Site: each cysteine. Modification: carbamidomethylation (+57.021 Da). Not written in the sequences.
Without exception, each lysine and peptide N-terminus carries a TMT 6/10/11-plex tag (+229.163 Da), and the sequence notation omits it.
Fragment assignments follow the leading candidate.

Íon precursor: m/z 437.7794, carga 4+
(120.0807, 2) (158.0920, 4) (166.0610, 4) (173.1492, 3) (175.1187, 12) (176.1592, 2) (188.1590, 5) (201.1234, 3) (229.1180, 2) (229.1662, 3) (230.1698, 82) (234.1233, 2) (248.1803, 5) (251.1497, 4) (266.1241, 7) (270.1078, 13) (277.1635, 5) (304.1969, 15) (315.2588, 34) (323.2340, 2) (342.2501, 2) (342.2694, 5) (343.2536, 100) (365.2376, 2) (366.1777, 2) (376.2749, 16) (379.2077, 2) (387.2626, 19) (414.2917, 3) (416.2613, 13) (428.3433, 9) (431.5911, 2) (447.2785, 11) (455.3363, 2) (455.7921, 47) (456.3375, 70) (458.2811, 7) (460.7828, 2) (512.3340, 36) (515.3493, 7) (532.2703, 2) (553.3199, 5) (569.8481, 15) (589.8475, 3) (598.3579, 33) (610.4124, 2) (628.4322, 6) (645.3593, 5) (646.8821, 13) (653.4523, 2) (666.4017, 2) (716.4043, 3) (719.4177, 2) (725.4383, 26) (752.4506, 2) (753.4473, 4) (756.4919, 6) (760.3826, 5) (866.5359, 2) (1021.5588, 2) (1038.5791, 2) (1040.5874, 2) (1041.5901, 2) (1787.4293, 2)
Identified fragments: 376.2749 = y1, 323.2340 = y3++, 387.2626 = y4++, 455.7921 = y5++, 304.1969 = y5+++, 512.3340 = y6++, 569.8481 = y7++, 598.3579 = y8++, 646.8821 = y9++, 431.5911 = y9+++, 343.2536 = b1, 456.3375 = b2, 610.4124 = b4, 725.4383 = b5, 458.2811 = b10+++, 515.3493 = y2-NH3, 628.4322 = y3-NH3, 756.4919 = y4-NH3, 447.2785 = y5-NH3++, 589.8475 = y8-NH3++, 315.2588 = a1, 428.3433 = a2, 201.1234 = internal-DI-CO, 229.1180 = internal-DI, 251.1497 = internal-IH, 266.1241 = internal-HQ, 270.1078 = internal-PGD, 366.1777 = internal-DIH, 379.2077 = internal-IHQ, 230.1698 = whole tag
ID: LLPGDIHQIRK - 0.99
Modifications: only the fixed ones; Chemical formula: C74[13C]8H140N20[15N]2O19; Theoretical neutral mass: 1747.0874 Da; Bond coverage: 9 of 10; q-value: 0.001; From protein: Dedicator of cytokinesis protein 1 (DOCK1, Q14185); Protein's organism: Homo sapiens; Neutral mass: 1747.088 Da; Stretches of unproven order: I9-R10

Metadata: The sample was prepared from Homo sapiens. The sample: material: lung tissue; clinical group: never-smoker lung adenocarcinoma without EGFR or ALK alteration; extract: tryptic peptides, high-pH reversed-phase fraction, global proteome; fraction: 22. Protein cleavage by trypsin. Run on Q Exactive, fragmented with HCD.